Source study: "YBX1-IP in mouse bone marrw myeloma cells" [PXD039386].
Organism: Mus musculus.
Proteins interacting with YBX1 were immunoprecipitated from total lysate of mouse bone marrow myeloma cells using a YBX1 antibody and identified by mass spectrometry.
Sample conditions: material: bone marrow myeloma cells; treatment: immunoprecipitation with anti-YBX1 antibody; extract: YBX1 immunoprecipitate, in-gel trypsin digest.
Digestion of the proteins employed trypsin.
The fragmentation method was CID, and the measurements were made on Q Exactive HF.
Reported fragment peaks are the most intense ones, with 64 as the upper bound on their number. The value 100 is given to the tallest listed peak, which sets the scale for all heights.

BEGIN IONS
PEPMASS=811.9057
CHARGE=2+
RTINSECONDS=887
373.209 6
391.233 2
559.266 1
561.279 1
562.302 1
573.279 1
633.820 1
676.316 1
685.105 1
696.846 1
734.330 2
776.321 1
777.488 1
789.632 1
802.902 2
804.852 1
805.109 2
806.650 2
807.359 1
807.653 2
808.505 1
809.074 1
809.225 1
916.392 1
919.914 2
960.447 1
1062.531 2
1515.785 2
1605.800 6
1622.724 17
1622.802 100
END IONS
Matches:
1. RPYGSSLSVDTSPEK - 90%
Calculated mass: 1621.7948 Da; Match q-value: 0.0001; Protein match: USP6 N-terminal-like protein (Usp6nl, Q80XC3); Residues: 658-672; Organism: Mus musculus; Precursor neutral mass: 1621.797 Da
Matched peaks:
mz,ion
373.209,y3
561.279,b5
573.279,b11-H2O++
676.316,y6
802.902,p-H2O++
1062.531,b10
1622.802,p